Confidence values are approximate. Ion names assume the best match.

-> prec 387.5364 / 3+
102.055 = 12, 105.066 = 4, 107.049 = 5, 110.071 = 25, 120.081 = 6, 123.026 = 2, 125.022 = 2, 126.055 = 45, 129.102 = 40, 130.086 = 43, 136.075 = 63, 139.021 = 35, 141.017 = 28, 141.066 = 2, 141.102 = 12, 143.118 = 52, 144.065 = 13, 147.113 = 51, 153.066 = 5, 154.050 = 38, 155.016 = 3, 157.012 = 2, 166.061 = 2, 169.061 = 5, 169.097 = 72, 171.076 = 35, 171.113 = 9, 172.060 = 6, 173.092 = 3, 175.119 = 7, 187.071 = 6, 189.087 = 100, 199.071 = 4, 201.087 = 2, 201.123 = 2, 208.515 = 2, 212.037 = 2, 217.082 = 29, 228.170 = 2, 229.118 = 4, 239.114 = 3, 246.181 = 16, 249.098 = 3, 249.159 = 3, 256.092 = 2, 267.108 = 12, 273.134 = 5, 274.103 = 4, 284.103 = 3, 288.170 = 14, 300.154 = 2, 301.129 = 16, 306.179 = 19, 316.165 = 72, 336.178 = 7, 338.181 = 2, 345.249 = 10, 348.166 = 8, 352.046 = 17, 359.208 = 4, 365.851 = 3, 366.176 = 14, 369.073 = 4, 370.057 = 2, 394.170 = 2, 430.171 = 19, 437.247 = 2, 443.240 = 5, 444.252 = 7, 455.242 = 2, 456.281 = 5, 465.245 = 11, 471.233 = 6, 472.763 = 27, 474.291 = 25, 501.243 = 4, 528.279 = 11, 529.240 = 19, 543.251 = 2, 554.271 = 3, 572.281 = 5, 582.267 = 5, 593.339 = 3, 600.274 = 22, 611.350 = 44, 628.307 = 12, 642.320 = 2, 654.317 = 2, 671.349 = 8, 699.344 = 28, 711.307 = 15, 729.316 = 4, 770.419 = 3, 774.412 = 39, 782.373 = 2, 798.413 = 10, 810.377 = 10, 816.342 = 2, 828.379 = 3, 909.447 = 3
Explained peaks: 147.11 y1 +K, 246.18 y2 +V, 345.25 y3 +V, 474.29 y4 +E, 611.35 y5 +H, 306.18 y5²⁺, 774.41 y6 +Y, 444.25 y7²⁺ +L, 472.76 y8²⁺ +G, 217.08 b2 +SE, 274.10 b3 +G, 129.10 y1-H2O, 130.09 y1-NH3, 228.17 y2-H2O, 456.28 y4-H2O, 593.34 y5-H2O, 528.28 y9-H2O²⁺, 199.07 b2-H2O, 256.09 b3-H2O, 189.09 a2, 300.15 internal EGL, 348.17 internal HEV-H2O, 366.18 internal HEV, 430.17 internal YHE, 465.25 internal HEVV, 471.23 internal GLYH, 529.24 internal YHEV, 543.25 internal LYHE, 102.06 immonium E, 110.07 immonium H, 136.08 immonium Y
Candidate peptides:
#1 SEGLYHEVVK: almost certain
Calculated mass: 1159.5873 Da | Intensity explained: 47% | Bond coverage: 8 of 9 | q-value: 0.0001 | Organism: Homo sapiens | Precursor neutral mass: 1159.587 Da

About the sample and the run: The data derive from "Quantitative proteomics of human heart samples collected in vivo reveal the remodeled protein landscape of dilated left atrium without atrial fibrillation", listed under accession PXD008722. Sample: Homo sapiens. The sample: material: right atrium biopsy; clinical group: mitral valve regurgitation; fraction: 8. Enzyme used for proteolysis: trypsin. The spectra come from Q Exactive, and fragmentation was by HCD.